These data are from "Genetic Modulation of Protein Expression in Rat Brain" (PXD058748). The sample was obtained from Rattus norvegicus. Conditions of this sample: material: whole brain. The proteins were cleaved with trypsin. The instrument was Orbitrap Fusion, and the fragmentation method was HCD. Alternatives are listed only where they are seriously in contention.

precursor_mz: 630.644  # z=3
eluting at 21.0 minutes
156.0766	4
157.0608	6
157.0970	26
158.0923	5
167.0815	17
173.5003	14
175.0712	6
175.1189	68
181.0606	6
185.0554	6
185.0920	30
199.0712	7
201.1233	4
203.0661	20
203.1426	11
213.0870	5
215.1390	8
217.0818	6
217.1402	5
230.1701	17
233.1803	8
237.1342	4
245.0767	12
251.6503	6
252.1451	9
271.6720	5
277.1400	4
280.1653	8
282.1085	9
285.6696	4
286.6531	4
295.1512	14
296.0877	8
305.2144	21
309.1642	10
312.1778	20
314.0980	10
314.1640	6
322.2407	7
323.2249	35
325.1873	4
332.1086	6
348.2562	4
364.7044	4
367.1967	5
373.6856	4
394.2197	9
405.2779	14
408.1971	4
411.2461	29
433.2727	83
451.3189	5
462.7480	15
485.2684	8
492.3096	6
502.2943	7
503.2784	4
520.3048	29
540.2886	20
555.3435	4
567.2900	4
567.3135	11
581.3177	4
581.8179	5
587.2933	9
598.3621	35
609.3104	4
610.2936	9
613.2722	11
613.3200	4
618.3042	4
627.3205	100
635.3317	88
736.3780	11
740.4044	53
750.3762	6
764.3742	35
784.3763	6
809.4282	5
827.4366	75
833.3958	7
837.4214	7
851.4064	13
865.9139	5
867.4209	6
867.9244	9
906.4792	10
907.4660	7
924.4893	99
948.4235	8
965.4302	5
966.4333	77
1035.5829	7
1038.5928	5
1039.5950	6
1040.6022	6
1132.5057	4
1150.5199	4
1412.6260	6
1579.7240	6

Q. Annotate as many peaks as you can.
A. 175.1189 is y1 +R, 312.1778 is y2 +H, 411.2461 is y3 +V, 540.2886 is y4 +E, 627.3205 is y5 +S, 314.1640 is y5(2+), 740.4044 is y6 +L, 827.4366 is y7 +S, 924.4893 is y8 +P, 462.7480 is y8(2+), 433.2727 is b1 +[TMTpro]-Q, 520.3048 is b2 +S, 635.3317 is b3 +D, 764.3742 is b4 +E, 851.4064 is b5 +S, 966.4333 is b6 +D, 1150.5199 is b8 +PS, 158.0923 is y1-NH3, 295.1512 is y2-NH3, 394.2197 is y3-NH3, 609.3104 is y5-H2O, 610.2936 is y5-NH3, 809.4282 is y7-H2O, 906.4792 is y8-H2O, 907.4660 is y8-NH3, 502.2943 is b2-H2O, 503.2784 is b2-NH3, 618.3042 is b3-NH3, 833.3958 is b5-H2O, 948.4235 is b6-H2O, 1132.5057 is b8-H2O, 405.2779 is a1, 492.3096 is a2, 736.3780 is a4, 157.0970 is internal-PS-CO, 167.0815 is internal-PS-H2O, 175.0712 is internal-SD-CO, 185.0554 is internal-SD-H2O, 185.0920 is internal-PS, 199.0712 is internal-ES-H2O, 201.1233 is internal-SL, 203.0661 is internal-SD, 213.0870 is internal-DP, 217.0818 is internal-ES, 237.1342 is internal-VH, 245.0767 is internal-DE, 314.0980 is internal-SDE-H2O, 332.1086 is internal-SDE, 613.3200 is internal-PSLSEV, 305.2144 is tag ion

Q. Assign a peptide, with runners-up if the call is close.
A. [TMTpro]-QSDESDPSLSEVHR [99%]

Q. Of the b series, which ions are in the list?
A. b1, b2, b3, b4, b5, b6 and b8.